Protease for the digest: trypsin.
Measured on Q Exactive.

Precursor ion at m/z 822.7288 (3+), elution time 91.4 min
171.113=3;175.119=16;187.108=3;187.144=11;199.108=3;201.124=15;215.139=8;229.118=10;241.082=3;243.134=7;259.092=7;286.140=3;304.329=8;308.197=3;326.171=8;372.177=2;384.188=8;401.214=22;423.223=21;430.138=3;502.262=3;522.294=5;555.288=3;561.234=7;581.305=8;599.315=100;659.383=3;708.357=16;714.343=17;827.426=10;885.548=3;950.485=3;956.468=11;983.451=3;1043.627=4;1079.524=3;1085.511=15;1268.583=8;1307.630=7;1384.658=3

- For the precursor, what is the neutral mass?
  Taking the proton mass 1.00728 off the m/z and then multiplying by 3 gives 2465.165 Da.

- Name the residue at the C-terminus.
  R, that is, arginine.

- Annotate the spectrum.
  171.113 int(VA)
175.119 y1+
199.108 int(PT)
201.124 a2+
215.139 int(IE-CO)
229.118 b2+
241.082 int(EE-H2O)
243.134 int(IE)
259.092 int(EE)
286.140 int(DVA)
308.197 int(PPL)
326.171 int(PLD)
372.177 int(IEE)
384.188 y3-NH3+
401.214 y3+
423.223 int(PPLD)
502.262 y4+
522.294 int(PPLDV)
561.234 b5+
581.305 y5-H2O+
599.315 y5+
714.343 y6+
827.426 y7+
956.468 y8+
983.451 b9+
1085.511 y9+
1268.583 b12+
1384.658 y12+

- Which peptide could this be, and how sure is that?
  IDMNSPPLDVADIEELDPTPER
Chance of being right: 0.99

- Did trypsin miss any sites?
  No, none.